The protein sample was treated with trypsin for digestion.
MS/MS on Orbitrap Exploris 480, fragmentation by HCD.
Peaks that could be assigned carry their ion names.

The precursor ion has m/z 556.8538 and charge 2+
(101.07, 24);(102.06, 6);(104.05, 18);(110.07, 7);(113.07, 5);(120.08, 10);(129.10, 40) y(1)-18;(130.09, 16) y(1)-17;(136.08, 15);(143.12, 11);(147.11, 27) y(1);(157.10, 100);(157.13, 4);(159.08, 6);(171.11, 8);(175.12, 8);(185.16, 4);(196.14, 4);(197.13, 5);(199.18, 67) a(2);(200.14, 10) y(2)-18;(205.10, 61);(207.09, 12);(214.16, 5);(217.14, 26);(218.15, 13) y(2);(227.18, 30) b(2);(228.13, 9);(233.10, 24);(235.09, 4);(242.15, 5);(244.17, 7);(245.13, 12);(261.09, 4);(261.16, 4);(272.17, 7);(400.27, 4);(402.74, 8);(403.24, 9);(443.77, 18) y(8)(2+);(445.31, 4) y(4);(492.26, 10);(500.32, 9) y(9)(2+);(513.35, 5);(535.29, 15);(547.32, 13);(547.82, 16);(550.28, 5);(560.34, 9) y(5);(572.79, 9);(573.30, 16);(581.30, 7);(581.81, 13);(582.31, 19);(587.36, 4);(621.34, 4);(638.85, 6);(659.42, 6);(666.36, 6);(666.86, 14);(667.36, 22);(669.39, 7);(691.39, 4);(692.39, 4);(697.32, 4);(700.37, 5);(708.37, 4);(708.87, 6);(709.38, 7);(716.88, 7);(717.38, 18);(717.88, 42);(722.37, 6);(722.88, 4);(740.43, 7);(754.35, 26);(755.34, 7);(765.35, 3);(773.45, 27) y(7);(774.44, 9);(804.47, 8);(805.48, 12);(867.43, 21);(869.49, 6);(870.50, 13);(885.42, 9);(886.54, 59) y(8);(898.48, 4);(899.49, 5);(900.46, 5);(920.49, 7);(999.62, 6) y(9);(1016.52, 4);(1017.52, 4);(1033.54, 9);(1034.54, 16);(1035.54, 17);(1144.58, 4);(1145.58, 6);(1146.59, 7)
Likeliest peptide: IILNVDKVAK
Est. probability: 75%
Other possibilities: ILLNVDKVAK, 25%
I/L variants: identical fragment masses.
Precursor neutral mass: 1111.693 Da
Probable co-eluting peptide: TMTGIQNDLRPGYAK (3+), giving b(2) 233.10, y(5) 535.29, y(6) 691.39, y(7) 804.47, y(9) 1033.54